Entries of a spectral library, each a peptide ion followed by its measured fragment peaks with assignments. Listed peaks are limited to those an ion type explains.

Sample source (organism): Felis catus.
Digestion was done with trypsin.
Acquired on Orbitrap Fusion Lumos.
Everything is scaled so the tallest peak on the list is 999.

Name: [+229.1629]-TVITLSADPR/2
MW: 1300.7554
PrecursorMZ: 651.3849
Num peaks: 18
158.0918 27 y(1)-NH3
175.1183 160 y(1)
230.1694 111 intact tag
254.1603 19 y(2)-H2O
255.1445 61 y(2)-NH3
272.1709 999 y(2)
303.2216 19 a(1)
331.2172 76 b(1)
402.2914 22 a(2)
430.2858 139 b(2)
543.3698 103 b(3)
626.4066 29 b(4)-H2O
642.3787 18 p-H2O 2+
644.4175 113 b(4)
757.4997 83 b(5)
844.5331 47 b(6)
897.5547 17 b(7)-H2O
1030.5956 373 b(8)
Confidence: near certain, 99%

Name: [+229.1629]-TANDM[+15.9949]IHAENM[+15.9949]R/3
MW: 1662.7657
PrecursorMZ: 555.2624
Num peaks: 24
110.0706 301 H immonium
175.1181 63 y(1)
230.1693 78 intact tag
355.1713 385 y(6)-CH4SO 2+
372.1965 53 y(3)-CH4SO
387.1704 227 y(6) 2+
501.2420 120 y(4)-CH4SO
514.7544 104 b(7) 2+
516.2951 81 b(3)
533.9280 999 p-CH4SO 3+
565.2397 98 y(4)
572.2766 444 y(5)-CH4SO
603.3289 64 a(4)
614.7944 62 b(9) 2+
631.3224 598 b(4)
636.2749 223 y(5)
709.3346 463 y(6)-CH4SO
714.3594 251 b(5)-CH4SO
773.3332 134 y(6)
778.3571 276 b(5)
822.4158 81 y(7)-CH4SO
827.4425 260 b(6)-CH4SO
863.4456 75 a(6)
891.4415 182 b(6)
Confidence: near certain, 99%

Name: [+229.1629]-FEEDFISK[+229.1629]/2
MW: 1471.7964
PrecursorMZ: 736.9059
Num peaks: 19
120.0801 153 F immonium
230.1689 999 intact tag
349.2426 104 a(1)
376.2744 475 y(1)
377.2368 235 b(1)
463.3059 412 y(2)
506.2791 175 b(2)
576.3893 152 y(3)
635.3224 192 b(3)
723.4566 336 y(4)
727.8964 198 p-H2O 2+
750.3464 862 b(4)
838.4818 163 y(5)
897.4127 340 b(5)
967.5288 161 y(6)
982.5061 79 a(6)
1010.4971 300 b(6)
1096.5651 247 y(7)
1097.5402 129 b(7)
Confidence: near certain, 99%

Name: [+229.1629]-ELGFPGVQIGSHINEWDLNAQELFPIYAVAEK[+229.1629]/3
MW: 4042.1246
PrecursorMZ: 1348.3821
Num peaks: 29
110.0707 246 H immonium
230.1693 343 intact tag
331.2171 134 a(1)
359.2115 437 b(1)
376.2748 446 y(1)
445.2437 160 internal PIYA
472.2957 180 b(2)
505.3160 201 y(2)
529.3174 492 b(3)
576.3548 629 y(3)
648.3906 389 a(4)
675.4206 266 y(4)
676.3850 863 b(4)
717.3898 277 b(12)-H2O 2+
726.3943 190 b(12) 2+
726.8958 260 b(12) 2+ M+1
746.4591 374 y(5)
830.4590 199 b(6)
839.9586 241 b(14) 2+
904.4760 240 b(15) 2+
909.5202 376 y(6)
929.5264 405 b(7)
1055.0287 224 b(17) 2+
1055.5293 428 b(17) 2+ M+1
1057.5834 324 b(8)
1119.6560 999 y(8)
1170.6686 197 b(9)
1266.7245 219 y(9)
1314.7238 176 b(11)
Confidence: near certain, 99%

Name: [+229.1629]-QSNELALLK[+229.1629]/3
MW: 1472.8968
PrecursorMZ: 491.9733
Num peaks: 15
101.0706 79 Q immonium
102.0547 63 E immonium
185.1281 88 internal LA
230.1694 303 intact tag
358.2278 94 b(1)
376.2746 999 y(1)
489.3578 732 y(2)
506.3170 94 y(7)-H2O 2+
559.3024 193 b(3)
602.4416 284 y(3)
660.3489 125 a(4)
673.4786 233 y(4)
688.3433 945 b(4)
801.4263 287 b(5)
872.4624 439 b(6)
Confidence: near certain, 99%